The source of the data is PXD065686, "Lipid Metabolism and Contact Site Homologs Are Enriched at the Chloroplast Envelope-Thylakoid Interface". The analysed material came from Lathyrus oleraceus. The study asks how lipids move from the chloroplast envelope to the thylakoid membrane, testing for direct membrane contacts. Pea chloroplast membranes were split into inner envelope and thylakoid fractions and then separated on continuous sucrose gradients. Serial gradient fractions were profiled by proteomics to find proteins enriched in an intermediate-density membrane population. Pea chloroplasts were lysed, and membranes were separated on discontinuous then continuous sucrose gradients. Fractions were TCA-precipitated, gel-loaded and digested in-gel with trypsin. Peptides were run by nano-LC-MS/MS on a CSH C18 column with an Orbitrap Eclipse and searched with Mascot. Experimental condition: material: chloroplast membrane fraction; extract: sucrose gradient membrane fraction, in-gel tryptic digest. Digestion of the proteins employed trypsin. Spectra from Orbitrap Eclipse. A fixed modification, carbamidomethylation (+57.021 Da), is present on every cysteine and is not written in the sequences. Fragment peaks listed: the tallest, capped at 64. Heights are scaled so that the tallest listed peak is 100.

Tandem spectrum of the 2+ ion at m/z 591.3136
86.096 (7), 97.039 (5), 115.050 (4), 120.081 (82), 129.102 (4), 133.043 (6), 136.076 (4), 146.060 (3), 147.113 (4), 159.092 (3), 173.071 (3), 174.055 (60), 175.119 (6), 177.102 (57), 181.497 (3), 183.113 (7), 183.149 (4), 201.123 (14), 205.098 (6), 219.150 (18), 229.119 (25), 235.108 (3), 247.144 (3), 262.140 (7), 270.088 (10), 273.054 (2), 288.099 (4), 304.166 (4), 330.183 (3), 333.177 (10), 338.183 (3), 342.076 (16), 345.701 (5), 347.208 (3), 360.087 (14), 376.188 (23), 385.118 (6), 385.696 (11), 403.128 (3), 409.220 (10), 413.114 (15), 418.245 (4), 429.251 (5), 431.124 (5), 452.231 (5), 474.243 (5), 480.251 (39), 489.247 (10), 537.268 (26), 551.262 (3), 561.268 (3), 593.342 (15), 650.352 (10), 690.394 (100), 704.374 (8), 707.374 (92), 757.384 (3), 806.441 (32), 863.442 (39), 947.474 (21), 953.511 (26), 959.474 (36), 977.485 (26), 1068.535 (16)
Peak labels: {"y1+ +K": 147.113, "y2+ +D": 262.140, "y3+ +A": 333.177, "y4+ +F": 480.251, "y5+ +G": 537.268, "y6+ +L": 650.352, "y7+ +G": 707.374, "y8+ +V": 806.441, "y9+ +F": 953.511, "y10+ +D": 1068.535, "b2+ +LD": 229.119, "b3+ +F": 376.188, "y1-H2O+": 129.102, "a2+": 201.123, "int. GF-CO": 177.102, "int. GF": 205.098, "int. FV-CO": 219.150, "int. FV": 247.144, "int. FVG": 304.166, "imm L/I": 86.096, "imm F": 120.081}
Assignment: LDFVGLGFADK (near certain)
Share of listed intensity explained: 50%
Cleavages seen: 10 of 10
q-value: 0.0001
From protein: Uncharacterized protein (KIW84_074231, A0A9D4VT82)
Protein positions: 160-170
Observed mass: 1180.613 Da
Residues the ladder does not order: none